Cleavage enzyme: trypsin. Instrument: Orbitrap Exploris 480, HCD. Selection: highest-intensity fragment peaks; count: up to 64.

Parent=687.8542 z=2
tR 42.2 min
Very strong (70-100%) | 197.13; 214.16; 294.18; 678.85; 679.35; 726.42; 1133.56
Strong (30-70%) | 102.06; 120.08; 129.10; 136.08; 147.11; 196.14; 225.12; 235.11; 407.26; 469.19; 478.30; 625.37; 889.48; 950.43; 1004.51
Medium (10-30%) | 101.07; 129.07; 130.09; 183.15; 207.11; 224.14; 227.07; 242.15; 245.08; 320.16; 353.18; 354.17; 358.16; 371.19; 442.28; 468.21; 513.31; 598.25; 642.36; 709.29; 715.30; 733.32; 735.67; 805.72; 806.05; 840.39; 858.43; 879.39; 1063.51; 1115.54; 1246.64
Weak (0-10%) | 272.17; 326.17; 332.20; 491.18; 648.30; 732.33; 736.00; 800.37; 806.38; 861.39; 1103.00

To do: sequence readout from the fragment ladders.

The precursor is at m/z 687.8542, its charge is 2+, and its neutral mass is 1373.694 Da.

Beginning at water plus a proton (19.018), read the y ions from the C-terminus:
y1 147.11: +128.09 = K
y2 294.18: +147.07 = F
y3 407.26: +113.08 = L/I
y4 478.30: +71.04 = A
y5 625.37: +147.07 = F
y6 726.42: +101.05 = T
y7 889.48: +163.06 = Y
y8 1004.51: +115.03 = D
y9 1133.56: +129.05 = E
y10 1246.64: +113.08 = L/I
The last y ion falls 128.06 short of MH+, which corresponds to Q

The b ions, taken from the N-terminus, build up from a proton (1.007):
b2 242.15: +241.14 = a gap (could be L/I + Q, in either order)
b3 371.19: +129.04 = E

The peptide in the match is QLEDYTFALFK, at 1373.687 Da by calculation. Telling L from I takes more than these masses.

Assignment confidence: 0.99
Peak identities: prec-H2O++ isotope at 679.35, y2 at 294.18, prec-H2O++ at 678.85, a2 at 214.16, y6 at 726.42, y9 at 1133.56, immonium Y at 136.08, y8 at 1004.51, y7 at 889.48, y5 at 625.37, y1 at 147.11, immonium F at 120.08, b8-H2O at 950.43, y3 at 407.26, y4 at 478.30, immonium E at 102.06, b2-NH3 at 225.12, y1-H2O at 129.10, b4-NH3 at 469.19, b9-H2O at 1063.51, ED internal at 245.08, b2 at 242.15, b2-H2O at 224.14, b4-H2O at 468.21, b3-NH3 at 354.17, y1-NH3 at 130.09, a1 at 101.07, b7-H2O at 879.39, y9-H2O at 1115.54, b3-H2O at 353.18, ED-H2O internal at 227.07, b3 at 371.19, TFA internal at 320.16, y10 at 1246.64, LED internal at 358.16, FAL internal at 332.20